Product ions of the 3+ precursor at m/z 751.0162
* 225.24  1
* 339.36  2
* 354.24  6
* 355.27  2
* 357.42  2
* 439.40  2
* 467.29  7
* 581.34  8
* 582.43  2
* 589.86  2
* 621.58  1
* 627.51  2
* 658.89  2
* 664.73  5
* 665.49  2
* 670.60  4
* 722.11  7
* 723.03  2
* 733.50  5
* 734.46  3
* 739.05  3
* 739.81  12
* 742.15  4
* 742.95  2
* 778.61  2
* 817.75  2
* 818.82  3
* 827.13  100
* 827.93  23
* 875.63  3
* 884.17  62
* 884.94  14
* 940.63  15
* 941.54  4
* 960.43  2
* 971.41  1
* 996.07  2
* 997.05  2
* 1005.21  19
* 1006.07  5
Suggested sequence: EIELNPLNSSEDNDNKEYK
Est. probability: 0.99
Molecular formula: C94H147N25O39
Calculated monoisotopic mass: 2250.0288 Da
Error: -0.9 ppm
Matched intensity: 68%
Bond coverage: 6 of 18
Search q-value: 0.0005
Explained peaks:
* 225.24  1 (?)
* 339.36  2 (?)
* 354.24  6 (b3-H2O)
* 355.27  2 (b3-H2O isotope)
* 357.42  2 (?)
* 439.40  2 (y3)
* 467.29  7 (b4-H2O)
* 581.34  8 (b5-H2O)
* 582.43  2 (b5-H2O isotope)
* 589.86  2 (y15³⁺)
* 621.58  1 (?)
* 627.51  2 (?)
* 658.89  2 (?)
* 664.73  5 (?)
* 665.49  2 (?)
* 670.60  4 (y17³⁺)
* 722.11  7 (y12²⁺)
* 723.03  2 (?)
* 733.50  5 (?)
* 734.46  3 (?)
* 739.05  3 (?)
* 739.81  12 (?)
* 742.15  4 (?)
* 742.95  2 (?)
* 778.61  2 (?)
* 817.75  2 (?)
* 818.82  3 (?)
* 827.13  100 (y14²⁺)
* 827.93  23 (?)
* 875.63  3 (?)
* 884.17  62 (y15²⁺)
* 884.94  14 (?)
* 940.63  15 (y16²⁺)
* 941.54  4 (?)
* 960.43  2 (?)
* 971.41  1 (?)
* 996.07  2 (?)
* 997.05  2 (?)
* 1005.21  19 (y17²⁺)
* 1006.07  5 (?)

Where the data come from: Organisms in this study: Bathymodiolus thermophilus and Bathymodiolus azoricus. Experimental condition: material: gill tissue. Proteolysis: trypsin. Low-resolution MS/MS; allow 0.5 m/z on fragment masses.